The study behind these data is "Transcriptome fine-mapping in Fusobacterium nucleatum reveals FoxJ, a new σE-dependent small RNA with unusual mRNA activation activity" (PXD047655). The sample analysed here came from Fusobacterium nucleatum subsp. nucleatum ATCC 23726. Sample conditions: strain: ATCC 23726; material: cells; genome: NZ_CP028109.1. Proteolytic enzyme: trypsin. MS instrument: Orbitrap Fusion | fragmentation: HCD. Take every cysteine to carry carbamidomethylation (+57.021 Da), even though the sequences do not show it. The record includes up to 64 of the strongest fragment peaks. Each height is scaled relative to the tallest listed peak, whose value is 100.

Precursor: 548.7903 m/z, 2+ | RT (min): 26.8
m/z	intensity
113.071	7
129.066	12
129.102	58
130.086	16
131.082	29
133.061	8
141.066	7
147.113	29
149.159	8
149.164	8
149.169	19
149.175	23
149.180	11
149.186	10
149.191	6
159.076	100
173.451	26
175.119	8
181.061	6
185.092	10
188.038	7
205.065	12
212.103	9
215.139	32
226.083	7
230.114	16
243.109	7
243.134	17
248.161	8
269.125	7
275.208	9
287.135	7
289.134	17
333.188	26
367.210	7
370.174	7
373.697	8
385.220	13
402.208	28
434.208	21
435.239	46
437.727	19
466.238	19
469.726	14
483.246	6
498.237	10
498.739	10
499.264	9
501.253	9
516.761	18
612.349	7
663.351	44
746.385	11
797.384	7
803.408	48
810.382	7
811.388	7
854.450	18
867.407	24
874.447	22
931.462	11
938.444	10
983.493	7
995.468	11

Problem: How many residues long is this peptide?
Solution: 9 amino acid residues.

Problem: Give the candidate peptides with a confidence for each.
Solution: IENQLNHTK - 99%

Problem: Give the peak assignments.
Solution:
147.113  y1
248.161  y2
385.220  y3
499.264  y4
612.349  y5
854.450  y7
983.493  y8
243.134  b2
129.102  y1-H2O
130.086  y1-NH3
367.210  y3-H2O
483.246  y8-H2O(2+)
215.139  a2